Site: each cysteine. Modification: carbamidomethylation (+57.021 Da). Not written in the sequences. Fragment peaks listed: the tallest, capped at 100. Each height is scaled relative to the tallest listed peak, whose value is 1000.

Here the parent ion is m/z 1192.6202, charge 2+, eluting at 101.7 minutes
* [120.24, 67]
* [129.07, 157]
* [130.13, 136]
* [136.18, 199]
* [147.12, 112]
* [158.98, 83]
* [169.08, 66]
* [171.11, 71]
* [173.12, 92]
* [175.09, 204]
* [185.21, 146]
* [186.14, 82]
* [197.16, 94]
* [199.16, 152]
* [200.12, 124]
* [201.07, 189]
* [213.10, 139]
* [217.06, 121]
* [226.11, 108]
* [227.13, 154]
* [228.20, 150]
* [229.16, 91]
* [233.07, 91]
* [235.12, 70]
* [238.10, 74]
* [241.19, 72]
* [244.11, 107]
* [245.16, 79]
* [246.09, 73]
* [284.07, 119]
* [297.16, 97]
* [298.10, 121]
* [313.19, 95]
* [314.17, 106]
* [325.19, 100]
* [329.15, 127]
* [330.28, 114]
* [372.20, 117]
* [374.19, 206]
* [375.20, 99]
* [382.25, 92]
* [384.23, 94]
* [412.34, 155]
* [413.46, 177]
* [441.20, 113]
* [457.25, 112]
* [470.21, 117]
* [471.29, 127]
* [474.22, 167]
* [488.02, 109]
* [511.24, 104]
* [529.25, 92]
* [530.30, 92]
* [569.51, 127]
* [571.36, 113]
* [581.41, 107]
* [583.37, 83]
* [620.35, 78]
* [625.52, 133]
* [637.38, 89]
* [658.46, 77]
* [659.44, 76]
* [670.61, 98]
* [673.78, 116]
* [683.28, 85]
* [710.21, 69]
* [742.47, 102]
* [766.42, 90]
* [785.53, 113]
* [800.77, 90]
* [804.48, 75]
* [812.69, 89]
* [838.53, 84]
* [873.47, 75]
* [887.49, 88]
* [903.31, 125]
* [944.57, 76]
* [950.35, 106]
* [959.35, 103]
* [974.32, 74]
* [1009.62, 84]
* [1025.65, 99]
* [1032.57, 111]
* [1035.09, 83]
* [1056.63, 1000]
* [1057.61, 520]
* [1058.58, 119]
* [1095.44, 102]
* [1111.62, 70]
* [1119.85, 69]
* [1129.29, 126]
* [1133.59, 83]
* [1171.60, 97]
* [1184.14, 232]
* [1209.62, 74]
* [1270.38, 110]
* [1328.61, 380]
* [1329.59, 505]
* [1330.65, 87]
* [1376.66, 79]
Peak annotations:
W immonium	158.98
y1	175.09
b4-NH3	457.25
b4	474.22
b5	571.36
y4	620.35
y6	903.31
b10	1056.63
b10 iso1	1057.61
y11	1328.61
b14-H2O	1376.66
Matches:
1. FGLRPVTGIDPAAVSPWWMQR: 0.90
PTMs: none
Molecular formula: C111H166N30O27S
Theoretical neutral mass: 2383.2259 Da
Error: -0.0 ppm
Bond coverage: 6 of 20
Neutral mass: 2383.226 Da
Residues whose order the peaks leave open: F1-R4, V6-D10, P11-S15, P16-W17, W18-Q20

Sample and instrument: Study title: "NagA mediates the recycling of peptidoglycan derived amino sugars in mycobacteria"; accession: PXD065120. The sample material stems from Mycolicibacterium smegmatis. Conditions of this sample: material: whole cells; medium: Middlebrook 7H9; time: mid-exponential phase (OD600 0.8); genotype: nagA deletion mutant. Proteolysis was carried out with trypsin. For these measurements the instrument was Orbitrap Fusion. Expect fragment mass errors of up to 0.5 m/z.